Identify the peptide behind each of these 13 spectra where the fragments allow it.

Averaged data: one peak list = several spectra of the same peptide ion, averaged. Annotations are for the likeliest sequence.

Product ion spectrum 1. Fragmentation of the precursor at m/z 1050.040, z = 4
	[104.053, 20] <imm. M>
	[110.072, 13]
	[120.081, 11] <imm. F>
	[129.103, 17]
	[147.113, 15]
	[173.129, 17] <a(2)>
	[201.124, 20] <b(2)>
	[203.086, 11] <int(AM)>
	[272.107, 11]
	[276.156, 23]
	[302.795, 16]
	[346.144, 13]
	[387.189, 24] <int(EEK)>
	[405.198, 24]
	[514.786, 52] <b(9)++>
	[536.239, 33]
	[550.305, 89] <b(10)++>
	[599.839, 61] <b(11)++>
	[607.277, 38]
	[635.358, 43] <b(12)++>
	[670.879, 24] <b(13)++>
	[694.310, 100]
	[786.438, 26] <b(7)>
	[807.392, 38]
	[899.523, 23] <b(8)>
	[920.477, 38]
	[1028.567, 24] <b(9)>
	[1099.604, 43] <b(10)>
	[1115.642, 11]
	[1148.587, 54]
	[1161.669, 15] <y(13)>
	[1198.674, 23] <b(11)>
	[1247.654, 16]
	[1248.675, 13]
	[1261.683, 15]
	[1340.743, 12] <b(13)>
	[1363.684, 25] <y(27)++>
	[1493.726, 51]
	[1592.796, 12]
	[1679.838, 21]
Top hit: SITKDQIIEAVAAMSVM(ox)DVVELISAM(ox)EEKFGVSAAAAVAVA, probability 45%; or SITKDQIIEAVAAM(ox)SVM(ox)DVVELISAMEEKFGVSAAAAVAVA, probability 25%; or SITKDQIIEAVAAM(ox)SVMDVVELISAM(ox)EEKFGVSAAAAVAVA, probability 20%
The fragments leave the site open.

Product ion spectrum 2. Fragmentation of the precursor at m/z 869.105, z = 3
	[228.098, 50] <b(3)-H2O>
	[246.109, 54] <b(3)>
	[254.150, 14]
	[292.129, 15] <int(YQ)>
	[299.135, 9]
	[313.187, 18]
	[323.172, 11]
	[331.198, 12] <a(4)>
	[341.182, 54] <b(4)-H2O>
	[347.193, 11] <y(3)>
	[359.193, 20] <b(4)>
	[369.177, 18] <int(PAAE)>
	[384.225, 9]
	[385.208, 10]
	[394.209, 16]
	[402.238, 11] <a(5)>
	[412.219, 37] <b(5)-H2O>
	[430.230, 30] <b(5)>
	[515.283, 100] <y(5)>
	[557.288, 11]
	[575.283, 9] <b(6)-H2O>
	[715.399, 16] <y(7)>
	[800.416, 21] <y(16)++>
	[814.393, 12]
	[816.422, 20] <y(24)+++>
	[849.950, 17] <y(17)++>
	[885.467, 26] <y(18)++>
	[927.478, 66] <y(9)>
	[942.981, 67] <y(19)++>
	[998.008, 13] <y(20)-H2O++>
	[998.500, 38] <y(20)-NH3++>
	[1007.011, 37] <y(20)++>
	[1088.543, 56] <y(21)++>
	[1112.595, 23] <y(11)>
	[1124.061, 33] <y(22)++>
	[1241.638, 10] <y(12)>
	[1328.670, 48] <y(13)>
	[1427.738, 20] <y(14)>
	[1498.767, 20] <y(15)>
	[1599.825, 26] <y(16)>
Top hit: SASLAYQN(deam)AVTAVSEGKPDSIPAAEK, probability 99%

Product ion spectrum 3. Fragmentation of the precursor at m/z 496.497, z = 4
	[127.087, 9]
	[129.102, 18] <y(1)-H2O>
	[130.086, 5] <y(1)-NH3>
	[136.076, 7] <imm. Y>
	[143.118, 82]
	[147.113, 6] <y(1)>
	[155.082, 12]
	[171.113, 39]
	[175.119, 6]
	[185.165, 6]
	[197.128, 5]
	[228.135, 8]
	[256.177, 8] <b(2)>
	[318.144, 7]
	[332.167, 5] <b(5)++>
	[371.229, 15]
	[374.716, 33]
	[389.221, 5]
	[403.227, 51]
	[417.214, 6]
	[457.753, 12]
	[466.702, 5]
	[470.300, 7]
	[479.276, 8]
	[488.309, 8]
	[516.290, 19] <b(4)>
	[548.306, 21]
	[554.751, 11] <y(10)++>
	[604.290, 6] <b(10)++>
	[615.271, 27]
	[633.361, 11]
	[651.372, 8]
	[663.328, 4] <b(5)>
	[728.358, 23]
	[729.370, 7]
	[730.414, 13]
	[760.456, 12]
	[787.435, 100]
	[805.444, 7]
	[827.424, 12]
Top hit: RVPYM(ox)LVC(cam)GDKEVESGK, probability 90%

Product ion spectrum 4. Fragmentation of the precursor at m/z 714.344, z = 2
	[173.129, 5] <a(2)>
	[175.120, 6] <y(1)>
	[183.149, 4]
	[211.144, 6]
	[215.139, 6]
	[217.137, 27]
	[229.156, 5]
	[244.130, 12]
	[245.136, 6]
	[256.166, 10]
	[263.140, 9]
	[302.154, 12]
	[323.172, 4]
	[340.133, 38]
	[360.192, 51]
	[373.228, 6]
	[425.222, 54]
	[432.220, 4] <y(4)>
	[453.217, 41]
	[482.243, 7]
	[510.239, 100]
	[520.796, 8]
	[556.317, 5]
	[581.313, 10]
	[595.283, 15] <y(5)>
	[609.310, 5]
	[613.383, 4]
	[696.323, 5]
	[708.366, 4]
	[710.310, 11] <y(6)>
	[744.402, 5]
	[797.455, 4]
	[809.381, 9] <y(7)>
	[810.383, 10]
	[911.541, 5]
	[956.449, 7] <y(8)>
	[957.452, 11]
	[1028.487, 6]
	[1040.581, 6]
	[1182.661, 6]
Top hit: SLEAAFVDYGAER, probability 90%

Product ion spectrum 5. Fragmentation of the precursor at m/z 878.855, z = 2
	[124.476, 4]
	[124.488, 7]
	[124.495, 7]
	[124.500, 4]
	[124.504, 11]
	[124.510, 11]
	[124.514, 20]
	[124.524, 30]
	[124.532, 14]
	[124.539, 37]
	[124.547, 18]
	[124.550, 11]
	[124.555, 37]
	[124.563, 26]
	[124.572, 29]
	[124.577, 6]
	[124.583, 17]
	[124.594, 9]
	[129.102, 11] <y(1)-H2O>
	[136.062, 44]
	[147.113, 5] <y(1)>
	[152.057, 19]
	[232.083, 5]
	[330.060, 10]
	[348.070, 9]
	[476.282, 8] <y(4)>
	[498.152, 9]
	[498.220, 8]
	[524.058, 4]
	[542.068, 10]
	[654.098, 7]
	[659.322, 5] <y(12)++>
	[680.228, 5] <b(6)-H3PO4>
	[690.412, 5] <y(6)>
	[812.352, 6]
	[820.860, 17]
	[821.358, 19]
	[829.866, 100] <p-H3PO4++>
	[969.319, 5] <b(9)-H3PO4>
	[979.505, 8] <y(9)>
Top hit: (ac)-S(ph)DDNSHSSDTISNKK, probability 60%; or (ac)-SDDNS(ph)HSSDTISNKK, probability 25%; or none of these, probability 15%
The fragments leave the site open.

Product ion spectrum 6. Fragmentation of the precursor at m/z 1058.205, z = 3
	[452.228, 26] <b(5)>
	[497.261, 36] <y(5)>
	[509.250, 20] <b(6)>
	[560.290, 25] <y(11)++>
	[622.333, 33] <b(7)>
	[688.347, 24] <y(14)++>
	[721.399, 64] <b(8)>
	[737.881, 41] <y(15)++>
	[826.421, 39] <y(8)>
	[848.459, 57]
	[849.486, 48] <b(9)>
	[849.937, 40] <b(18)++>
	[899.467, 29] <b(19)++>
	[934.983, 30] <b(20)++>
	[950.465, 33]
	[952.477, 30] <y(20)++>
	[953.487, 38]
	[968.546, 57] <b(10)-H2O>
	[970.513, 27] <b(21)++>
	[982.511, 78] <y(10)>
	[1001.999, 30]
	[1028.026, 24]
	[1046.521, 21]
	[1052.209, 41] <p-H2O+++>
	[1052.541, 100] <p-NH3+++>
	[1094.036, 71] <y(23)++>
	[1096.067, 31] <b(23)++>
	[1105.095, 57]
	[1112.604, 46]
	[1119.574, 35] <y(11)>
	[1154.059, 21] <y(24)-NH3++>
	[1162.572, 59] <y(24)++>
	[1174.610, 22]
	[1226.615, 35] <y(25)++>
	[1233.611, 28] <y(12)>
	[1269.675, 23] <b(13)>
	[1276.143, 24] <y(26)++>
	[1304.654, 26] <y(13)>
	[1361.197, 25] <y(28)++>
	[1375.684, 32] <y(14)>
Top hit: SAGVHGLVKHPADATAADVAANHGVSLEGHAGR, probability 90%

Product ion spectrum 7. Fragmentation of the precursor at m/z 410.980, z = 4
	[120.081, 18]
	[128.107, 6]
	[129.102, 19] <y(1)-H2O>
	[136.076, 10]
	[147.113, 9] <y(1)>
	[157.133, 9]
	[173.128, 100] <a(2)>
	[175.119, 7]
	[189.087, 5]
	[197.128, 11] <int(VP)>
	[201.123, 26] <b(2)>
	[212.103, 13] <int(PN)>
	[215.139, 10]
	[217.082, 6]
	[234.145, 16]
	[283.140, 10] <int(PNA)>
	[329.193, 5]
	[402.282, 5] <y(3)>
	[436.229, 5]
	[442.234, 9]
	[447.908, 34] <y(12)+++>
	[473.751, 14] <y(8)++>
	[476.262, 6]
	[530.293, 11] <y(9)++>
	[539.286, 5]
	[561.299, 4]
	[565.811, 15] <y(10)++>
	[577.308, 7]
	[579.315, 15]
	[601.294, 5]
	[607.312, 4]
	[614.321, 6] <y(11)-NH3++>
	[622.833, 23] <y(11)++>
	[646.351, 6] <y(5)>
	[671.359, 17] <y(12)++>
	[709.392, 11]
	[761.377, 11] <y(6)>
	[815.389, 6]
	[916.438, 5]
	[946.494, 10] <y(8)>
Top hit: SIVPNALGKDDEVRK, probability 99%

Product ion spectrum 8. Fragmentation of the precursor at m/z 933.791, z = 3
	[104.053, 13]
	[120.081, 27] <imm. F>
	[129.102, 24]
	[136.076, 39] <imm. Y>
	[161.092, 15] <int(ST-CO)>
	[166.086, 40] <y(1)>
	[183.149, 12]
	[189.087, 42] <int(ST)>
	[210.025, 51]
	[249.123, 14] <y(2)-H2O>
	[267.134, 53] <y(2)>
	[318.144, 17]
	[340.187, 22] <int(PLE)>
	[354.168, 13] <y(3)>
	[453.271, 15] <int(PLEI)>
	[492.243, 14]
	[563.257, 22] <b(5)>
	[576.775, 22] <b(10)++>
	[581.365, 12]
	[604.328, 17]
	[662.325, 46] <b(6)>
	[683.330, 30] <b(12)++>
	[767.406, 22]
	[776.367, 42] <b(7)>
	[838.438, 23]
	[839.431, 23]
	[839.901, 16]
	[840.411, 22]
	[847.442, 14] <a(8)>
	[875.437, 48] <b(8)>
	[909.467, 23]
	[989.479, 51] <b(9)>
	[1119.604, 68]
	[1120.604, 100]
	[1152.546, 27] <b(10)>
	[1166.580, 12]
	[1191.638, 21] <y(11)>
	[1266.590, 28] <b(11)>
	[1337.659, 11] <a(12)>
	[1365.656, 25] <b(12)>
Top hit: RGDYAVNVNYNVQN(deam)AGEKPLEISTF, probability 98%

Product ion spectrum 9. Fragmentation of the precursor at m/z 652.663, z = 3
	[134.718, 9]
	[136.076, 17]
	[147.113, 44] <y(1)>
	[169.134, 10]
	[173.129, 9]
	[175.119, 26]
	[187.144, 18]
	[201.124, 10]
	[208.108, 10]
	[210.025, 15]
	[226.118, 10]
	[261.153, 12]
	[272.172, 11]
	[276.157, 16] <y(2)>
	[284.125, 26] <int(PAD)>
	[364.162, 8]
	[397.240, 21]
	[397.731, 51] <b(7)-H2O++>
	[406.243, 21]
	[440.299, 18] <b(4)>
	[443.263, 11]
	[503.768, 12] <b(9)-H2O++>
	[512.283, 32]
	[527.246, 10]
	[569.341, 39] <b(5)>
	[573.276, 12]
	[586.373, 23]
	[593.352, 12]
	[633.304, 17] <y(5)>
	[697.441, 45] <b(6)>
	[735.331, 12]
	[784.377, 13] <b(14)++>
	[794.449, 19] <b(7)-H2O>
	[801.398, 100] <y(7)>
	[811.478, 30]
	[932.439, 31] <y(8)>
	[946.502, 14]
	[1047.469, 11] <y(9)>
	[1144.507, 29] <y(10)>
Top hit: RLVAEKN(deam)PDMPADELEK, probability 99%

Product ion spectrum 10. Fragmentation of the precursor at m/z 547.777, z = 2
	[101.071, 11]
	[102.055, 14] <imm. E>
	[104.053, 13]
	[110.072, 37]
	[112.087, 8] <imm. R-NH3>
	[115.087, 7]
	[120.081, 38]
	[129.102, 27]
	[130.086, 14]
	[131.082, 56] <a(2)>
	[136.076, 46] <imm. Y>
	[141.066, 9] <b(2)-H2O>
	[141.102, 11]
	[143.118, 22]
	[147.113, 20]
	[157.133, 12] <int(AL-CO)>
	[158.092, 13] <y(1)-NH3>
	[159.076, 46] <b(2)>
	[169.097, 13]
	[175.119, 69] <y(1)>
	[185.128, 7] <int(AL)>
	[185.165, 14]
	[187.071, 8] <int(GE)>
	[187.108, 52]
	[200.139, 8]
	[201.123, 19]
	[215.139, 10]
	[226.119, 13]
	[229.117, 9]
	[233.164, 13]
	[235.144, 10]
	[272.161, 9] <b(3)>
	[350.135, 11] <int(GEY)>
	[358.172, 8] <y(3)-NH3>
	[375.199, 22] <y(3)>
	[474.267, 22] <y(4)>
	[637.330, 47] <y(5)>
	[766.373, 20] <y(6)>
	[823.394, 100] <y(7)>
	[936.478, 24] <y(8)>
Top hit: SALGEYVAER, probability 99%

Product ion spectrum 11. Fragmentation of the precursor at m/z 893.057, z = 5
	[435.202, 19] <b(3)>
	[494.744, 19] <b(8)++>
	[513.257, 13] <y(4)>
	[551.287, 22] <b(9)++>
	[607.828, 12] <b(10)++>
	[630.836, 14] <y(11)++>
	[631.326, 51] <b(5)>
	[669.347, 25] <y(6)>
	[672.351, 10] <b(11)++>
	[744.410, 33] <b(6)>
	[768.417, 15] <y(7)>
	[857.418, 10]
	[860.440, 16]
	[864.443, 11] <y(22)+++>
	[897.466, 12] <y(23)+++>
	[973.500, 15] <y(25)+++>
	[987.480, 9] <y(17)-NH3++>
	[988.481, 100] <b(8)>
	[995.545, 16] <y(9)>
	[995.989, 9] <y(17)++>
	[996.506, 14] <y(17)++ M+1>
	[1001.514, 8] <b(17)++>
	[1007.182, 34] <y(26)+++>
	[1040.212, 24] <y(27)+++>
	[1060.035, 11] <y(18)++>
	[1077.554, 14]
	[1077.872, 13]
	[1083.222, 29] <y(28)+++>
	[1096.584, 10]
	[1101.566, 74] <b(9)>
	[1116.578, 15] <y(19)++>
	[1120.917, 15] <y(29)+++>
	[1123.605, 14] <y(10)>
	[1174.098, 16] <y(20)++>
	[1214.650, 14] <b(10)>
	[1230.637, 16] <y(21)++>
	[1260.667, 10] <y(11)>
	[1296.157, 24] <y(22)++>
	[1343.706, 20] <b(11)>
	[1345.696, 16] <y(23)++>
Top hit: RYDPVIDELLEVTDLVMLDLKQMNDEIHQNLVGVSNHR, probability 99%

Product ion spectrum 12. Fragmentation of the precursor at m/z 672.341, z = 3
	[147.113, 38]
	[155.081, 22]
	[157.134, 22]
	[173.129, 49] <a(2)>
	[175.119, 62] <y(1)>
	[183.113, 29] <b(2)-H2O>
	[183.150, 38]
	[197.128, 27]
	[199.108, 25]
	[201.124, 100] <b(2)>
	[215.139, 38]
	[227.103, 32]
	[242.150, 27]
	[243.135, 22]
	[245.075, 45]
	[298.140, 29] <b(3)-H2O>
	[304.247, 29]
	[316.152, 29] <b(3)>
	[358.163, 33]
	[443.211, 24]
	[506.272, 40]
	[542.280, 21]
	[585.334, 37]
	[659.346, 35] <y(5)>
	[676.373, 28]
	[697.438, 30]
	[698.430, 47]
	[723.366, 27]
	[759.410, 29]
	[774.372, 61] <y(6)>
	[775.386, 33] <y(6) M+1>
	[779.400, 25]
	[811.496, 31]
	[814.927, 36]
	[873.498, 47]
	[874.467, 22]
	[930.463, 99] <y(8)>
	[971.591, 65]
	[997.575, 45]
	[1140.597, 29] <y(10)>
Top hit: SLDIN(deam)PFSPIGVDEQQVR, probability 90%

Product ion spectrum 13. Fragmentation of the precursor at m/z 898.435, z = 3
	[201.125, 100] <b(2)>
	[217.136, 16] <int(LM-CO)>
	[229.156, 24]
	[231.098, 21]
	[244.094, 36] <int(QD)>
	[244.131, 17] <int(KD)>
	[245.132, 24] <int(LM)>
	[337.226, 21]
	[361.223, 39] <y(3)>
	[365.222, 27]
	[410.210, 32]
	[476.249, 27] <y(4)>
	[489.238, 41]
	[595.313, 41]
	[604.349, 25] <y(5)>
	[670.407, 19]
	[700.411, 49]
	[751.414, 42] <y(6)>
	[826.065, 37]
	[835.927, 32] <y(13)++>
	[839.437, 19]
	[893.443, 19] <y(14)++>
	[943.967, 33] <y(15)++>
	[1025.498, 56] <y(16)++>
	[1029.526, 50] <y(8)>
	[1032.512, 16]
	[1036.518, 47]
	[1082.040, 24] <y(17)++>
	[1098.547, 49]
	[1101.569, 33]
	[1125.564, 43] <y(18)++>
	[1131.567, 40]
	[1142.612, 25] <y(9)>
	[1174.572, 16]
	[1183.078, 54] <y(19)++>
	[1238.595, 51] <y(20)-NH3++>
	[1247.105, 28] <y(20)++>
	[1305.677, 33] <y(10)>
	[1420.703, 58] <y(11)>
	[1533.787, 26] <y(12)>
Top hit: SIQDSLYTDHIDYLMFFKDSVR, probability 99%

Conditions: The analysed material came from Escherichia coli. Spectra were acquired by HCD fragmentation.